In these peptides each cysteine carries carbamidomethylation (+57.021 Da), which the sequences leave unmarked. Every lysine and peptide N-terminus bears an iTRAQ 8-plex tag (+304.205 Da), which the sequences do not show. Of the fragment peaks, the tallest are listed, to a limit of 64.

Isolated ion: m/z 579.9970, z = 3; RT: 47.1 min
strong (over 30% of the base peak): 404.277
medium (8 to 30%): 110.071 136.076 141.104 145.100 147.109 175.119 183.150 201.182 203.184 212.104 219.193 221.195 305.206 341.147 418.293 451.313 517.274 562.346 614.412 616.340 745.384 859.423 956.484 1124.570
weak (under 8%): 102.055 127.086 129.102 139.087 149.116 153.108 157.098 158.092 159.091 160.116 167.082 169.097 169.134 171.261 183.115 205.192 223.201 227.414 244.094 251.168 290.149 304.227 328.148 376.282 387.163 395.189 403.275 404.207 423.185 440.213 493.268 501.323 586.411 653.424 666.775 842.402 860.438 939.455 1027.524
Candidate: VPIPAPNEVLNDR [high]
Modified residues: only the fixed ones; Chemical formula: C70[13C]7H128N21[15N]O23; Theoretical neutral mass: 1736.9728 Da; Share of listed intensity explained: 52%; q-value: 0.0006; Order not shown by the fragments: P2-I3, L10-N11
Fragment ions: 175.119: y1, 290.149: y2, 517.274: y4, 616.340: y5, 745.384: y6, 859.423: y7, 956.484: y8, 1027.524: y9, 1124.570: y10, 404.277: b1, 614.412: b3, 158.092: y1-NH3, 387.163: y3-NH3, 842.402: y7-NH3, 939.455: y8-NH3, 376.282: a1, 169.097: int(PA), 212.104: int(PN), 244.094: int(NE), 341.147: int(PNE), 440.213: int(PNEV), 102.055: imm. E

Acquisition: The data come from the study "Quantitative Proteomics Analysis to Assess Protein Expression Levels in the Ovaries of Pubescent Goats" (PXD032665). The sample was taken from Capra hircus. Sample conditions: strain: Anhui white goat; material: ovary; itraq mix: prepubertal and pubertal ovaries. Cleaved with trypsin. Instrument | Q Exactive HF.